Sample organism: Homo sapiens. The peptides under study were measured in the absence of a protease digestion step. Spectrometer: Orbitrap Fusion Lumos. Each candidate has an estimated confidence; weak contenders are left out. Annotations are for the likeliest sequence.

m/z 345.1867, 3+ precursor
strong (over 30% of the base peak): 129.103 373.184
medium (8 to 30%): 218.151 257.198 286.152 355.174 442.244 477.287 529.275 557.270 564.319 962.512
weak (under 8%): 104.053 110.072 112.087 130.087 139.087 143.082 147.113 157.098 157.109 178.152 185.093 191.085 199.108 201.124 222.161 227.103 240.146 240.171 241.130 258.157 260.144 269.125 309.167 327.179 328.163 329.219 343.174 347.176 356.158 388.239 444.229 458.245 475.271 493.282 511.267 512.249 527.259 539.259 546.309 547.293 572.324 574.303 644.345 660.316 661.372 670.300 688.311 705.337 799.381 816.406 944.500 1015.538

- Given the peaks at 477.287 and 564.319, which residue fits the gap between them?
  The gap amounts to 87.032; the matching residue is serine (S) at residue mass 87.032.

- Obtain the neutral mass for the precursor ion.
  First m/z − 1.00728, then × 3: 1032.538 Da.

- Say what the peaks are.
  218.151  y2 +KA
477.287  y4 +MK
564.319  y5 +S
661.372  y6 +P
286.152  b2 +RE
373.184  b3 +S
557.270  b5 +PS
688.311  b6 +M
816.406  b7 +K
944.500  b8 +K
201.124  y2-17
329.219  y3-17
546.309  y5-18
547.293  y5-17
644.345  y6-17
269.125  b2-17
355.174  b3-18
356.158  b3-17
539.259  b5-18
670.300  b6-18
799.381  b7-17
258.157  a2
529.275  a5
660.316  a6
157.098  internal SP-28
185.093  internal SP
257.198  internal KK
260.144  internal MK
347.176  internal SMK
388.239  internal MKK
444.229  internal PSMK
475.271  internal SMKK
572.324  internal PSMKK
104.053  immonium M
112.087  immonium R-17

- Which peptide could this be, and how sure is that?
  RESPSMKKA
Confidence: 99%